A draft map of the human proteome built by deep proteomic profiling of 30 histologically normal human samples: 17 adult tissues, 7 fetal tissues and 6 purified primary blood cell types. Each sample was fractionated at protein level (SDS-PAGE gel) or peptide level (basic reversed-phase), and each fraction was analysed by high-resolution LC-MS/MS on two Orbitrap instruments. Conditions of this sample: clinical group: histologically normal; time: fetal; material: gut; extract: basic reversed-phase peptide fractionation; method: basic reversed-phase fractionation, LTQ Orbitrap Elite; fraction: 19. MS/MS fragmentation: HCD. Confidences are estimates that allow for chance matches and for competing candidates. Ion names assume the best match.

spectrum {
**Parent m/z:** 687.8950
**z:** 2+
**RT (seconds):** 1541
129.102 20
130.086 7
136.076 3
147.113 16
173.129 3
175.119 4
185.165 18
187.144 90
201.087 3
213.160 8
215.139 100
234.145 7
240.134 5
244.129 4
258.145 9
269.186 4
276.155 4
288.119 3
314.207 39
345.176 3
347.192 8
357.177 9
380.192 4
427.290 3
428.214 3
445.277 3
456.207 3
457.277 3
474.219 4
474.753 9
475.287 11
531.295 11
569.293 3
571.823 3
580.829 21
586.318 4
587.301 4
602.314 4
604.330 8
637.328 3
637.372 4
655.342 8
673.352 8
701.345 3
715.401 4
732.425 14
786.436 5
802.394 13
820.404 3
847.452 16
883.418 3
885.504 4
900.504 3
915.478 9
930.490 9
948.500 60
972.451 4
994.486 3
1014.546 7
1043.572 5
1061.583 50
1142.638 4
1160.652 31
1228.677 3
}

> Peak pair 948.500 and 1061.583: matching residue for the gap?
The interval measures 113.083 and matches leucine or isoleucine (L/I), residue mass 113.084.

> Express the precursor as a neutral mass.
The neutral mass is 1373.775 Da, from (m/z − 1.00728) × 2.

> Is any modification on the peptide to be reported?
No.

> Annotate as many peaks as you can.
y1 = 147.113, y2 = 276.155, y3 = 347.192, y4 = 475.287, y5 = 604.330, y6 = 732.425, y7 = 847.452, y8 = 948.500, y8++ = 474.753, y9 = 1061.583, y9++ = 531.295, y10 = 1160.652, y10++ = 580.829, y11++ = 637.372, b2 = 215.139, b3 = 314.207, b4 = 427.290, b8 = 900.504, b11 = 1228.677, y1-H2O = 129.102, y1-NH3 = 130.086, y2-H2O = 258.145, y4-H2O = 457.277, y5-H2O = 586.318, y5-NH3 = 587.301, y6-NH3 = 715.401, y8-H2O = 930.490, y9-H2O = 1043.572, y10-H2O = 1142.638, y10-H2O++ = 571.823, a2 = 187.144, int(LV-CO) = 185.165, int(AE) = 201.087, int(LV) = 213.160, int(DK) = 244.129, int(TDK) = 345.176, int(TDKE) = 474.219

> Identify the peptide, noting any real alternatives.
TLVITDKEKAEK, 99%

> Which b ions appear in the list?
b2, b3, b4, b8 and b11.